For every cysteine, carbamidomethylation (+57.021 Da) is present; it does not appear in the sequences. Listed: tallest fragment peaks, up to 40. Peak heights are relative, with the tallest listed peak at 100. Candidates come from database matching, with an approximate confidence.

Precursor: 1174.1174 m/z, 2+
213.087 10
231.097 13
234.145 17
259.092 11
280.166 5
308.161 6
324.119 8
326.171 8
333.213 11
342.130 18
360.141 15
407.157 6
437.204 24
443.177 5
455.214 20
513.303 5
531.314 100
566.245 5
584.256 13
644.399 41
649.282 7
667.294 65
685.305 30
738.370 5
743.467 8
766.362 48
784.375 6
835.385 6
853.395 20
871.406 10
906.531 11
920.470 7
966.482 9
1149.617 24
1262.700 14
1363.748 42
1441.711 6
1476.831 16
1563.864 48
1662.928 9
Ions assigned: 234.145 is y2, 333.213 is y3, 531.314 is y5, 644.399 is y6, 743.467 is y7, 906.531 is y8, 1149.617 is y10, 1262.700 is y11, 1363.748 is y12, 1476.831 is y13, 1563.864 is y14, 1662.928 is y15, 326.171 is b3, 455.214 is b4, 584.256 is b5, 685.305 is b6, 784.375 is b7, 871.406 is b8, 1441.711 is b13, 513.303 is y5-H2O, 308.161 is b3-H2O, 437.204 is b4-H2O, 566.245 is b5-H2O, 667.294 is b6-H2O, 766.362 is b7-H2O, 853.395 is b8-H2O, 966.482 is b9-H2O, 213.087 is internal TE-H2O, 231.097 is internal TE, 259.092 is internal EE, 342.130 is internal TEE-H2O, 360.141 is internal TEE, 407.157 is internal NEY
Top candidate: [Gln->pyro-Glu]-QLTEETVSLTLNEYVLPTVSK, very strong
Precursor mass error: -0.2 ppm
Backbone bonds with an ion: 15 of 20
From protein: Midasin (MDN1, Q12019)
Protein positions: 2432-2452
Taxon: Saccharomyces cerevisiae
Measured neutral mass: 2346.220 Da

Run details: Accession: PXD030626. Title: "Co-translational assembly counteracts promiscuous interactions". Derived from Saccharomyces cerevisiae. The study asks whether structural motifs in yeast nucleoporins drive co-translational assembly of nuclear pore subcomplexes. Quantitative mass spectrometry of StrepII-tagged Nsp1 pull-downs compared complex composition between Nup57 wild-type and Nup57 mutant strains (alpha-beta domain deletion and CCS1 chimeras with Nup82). Recorded for this sample: material: affinity pull-down eluate. The proteins had been digested by trypsin. What were the spectra measured on? Orbitrap Fusion Lumos. Processing: isotope clusters collapsed and converted to charge 1; other peaks left as measured.